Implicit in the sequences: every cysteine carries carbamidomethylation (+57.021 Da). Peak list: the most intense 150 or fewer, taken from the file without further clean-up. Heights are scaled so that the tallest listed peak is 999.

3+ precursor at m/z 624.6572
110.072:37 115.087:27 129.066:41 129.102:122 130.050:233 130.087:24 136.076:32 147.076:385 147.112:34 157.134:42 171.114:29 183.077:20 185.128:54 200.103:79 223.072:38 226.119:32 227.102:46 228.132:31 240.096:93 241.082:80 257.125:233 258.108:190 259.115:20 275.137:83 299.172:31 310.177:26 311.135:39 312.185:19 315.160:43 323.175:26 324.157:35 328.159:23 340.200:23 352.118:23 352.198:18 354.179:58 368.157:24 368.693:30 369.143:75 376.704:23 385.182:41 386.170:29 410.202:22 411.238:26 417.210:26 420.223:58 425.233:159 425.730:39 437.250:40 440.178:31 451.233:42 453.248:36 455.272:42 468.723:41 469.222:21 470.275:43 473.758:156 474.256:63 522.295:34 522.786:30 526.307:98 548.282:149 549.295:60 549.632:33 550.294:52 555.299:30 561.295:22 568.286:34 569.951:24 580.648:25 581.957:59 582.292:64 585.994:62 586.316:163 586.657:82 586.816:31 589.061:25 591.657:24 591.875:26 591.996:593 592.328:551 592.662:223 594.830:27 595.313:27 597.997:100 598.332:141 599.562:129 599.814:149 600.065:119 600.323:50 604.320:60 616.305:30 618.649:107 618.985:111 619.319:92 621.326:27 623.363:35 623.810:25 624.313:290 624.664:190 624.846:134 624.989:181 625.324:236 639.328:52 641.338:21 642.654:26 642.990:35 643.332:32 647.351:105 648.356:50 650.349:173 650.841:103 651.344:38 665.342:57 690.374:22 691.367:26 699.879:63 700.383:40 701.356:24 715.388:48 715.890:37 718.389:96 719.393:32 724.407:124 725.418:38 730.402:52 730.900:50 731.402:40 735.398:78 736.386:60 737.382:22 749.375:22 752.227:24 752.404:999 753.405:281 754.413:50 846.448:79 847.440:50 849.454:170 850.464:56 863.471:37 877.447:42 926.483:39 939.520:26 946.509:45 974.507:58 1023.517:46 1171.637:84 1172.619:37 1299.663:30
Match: LANRAPEPPPQQVAQQQ - strong, 90%
Modified residues: none; Chemical formula: C80H130N26O26; Calculated monoisotopic mass: 1870.9650 Da; Cleavages seen: 15 of 16; Neutral mass: 1870.950 Da
Peak annotations: 129.066: y1-H2O; 130.050: y1-NH3; 147.076: y1; 157.134: a2; 171.114: VA internal; 185.128: b2; 200.103: AQ internal; 226.119: PQ internal; 227.102: PE internal; 228.132: QV internal; 257.125: y2-H2O; 258.108: y2-NH3; 275.137: y2; 299.172: b3; 312.185: b6^2; 324.157: PEP internal; 328.159: AQQ internal; 354.179: PQQ internal; 376.704: b7^2; 385.182: y3-H2O; 386.170: y3-NH3; 420.223: PPPQ internal; 425.233: b8^2; 451.233: PPQQ internal; 453.248: PQQV internal; 455.272: b4; 473.758: b9^2; 474.256: b9^2 M+1; 522.295: b10^2; 526.307: b5; 548.282: PPPQQ internal; 586.316: b11^2; 586.816: b11^2 M+1; 618.649: precursor-H2O^3; 618.985: precursor-H2O^3 M+1; 619.319: precursor-H2O^3 M+2; 624.664: precursor^3; 641.338: b12-H2O^2; 647.351: PPPQQV internal; 648.356: PPPQQV internal M+1; 650.349: b12^2; 691.367: b13-NH3^2; 699.879: b13^2; 700.383: b13^2 M+1; 701.356: y6; 724.407: a7; 735.398: b14^2; 752.404: b7; 753.405: b7 M+1; 754.413: b7 M+2; 849.454: b8; 850.464: b8 M+1; 863.471: b16^2; 926.483: y8; 946.509: b9; 1023.517: y9; 1171.637: b11; 1299.663: b12

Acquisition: The study covers Homo sapiens and Mus musculus. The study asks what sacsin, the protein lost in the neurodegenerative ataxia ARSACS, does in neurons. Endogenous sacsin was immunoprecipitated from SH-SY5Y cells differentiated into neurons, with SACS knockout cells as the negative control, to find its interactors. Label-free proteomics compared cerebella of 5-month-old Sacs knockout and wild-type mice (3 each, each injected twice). The sample: strain: C57BL/6; material: cerebellum; genotype: wild type; extract: whole tissue lysate (8 M urea); method: Orbitrap Exploris 480. Protease used: trypsin. Fragmentation | HCD.